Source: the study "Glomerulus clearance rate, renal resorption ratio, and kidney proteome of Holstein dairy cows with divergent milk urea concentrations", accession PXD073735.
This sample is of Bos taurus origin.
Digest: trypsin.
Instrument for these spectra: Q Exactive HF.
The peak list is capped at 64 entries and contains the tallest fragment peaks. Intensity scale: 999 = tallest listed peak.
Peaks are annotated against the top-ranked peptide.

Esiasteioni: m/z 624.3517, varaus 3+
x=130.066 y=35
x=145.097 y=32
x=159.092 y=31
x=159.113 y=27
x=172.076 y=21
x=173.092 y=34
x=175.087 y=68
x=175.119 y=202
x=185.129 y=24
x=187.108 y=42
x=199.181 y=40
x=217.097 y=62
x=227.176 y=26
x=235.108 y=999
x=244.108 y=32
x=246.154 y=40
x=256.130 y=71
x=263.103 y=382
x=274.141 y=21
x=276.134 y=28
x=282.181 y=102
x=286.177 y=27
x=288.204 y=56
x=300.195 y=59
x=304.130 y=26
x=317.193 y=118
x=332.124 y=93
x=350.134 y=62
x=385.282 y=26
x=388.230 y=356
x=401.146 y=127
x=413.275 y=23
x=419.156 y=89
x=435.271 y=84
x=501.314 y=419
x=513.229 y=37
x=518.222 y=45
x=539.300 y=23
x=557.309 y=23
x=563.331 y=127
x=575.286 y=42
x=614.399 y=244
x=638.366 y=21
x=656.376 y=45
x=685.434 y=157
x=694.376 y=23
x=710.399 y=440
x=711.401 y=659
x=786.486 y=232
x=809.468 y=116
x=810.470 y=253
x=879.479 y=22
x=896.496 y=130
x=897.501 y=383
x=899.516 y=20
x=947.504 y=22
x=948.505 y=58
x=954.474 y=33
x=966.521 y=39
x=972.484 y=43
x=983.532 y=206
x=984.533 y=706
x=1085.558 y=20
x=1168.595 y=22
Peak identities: 175.119 = y1+ +R; 246.154 = y2+ +A; 317.193 = y3+ +A; 388.230 = y4+ +A; 501.314 = y5+ +I; 614.399 = y6+ +L; 685.434 = y7+ +A; 786.486 = y8+ +T; 187.108 = b2+ +VS; 300.195 = b3+ +L; 413.275 = b4+ +L; 656.376 = b6+ +GW; 972.484 = b10+; 1085.558 = b11+ +I; 282.181 = b3-H2O+; 638.366 = b6-H2O+; 954.474 = b10-H2O+; 1168.595 = b12-H2O+; 159.113 = a2+; 385.282 = a4+; 286.177 = internal ITA; 159.092 = immonium W
Best candidate: VSLLGWSDGGITALIAAAR (prob. 99%)
Mods: none | Intensity explained: 28% | Source protein: Biphenyl hydrolase like (BPHL, F1MFG7) | Protein positions: 145-163 | Protein's organism: Bos taurus | Measured neutral mass: 1870.033 Da
Probably mixed in: DFSSVFQFLR (2+), giving 263.103 = b2+; 288.204 = y2+; 350.134 = b3+; 435.271 = y3+; 563.331 = y4+; 710.399 = y5+; 809.468 = y6+; 896.496 = y7+; 983.532 = y8+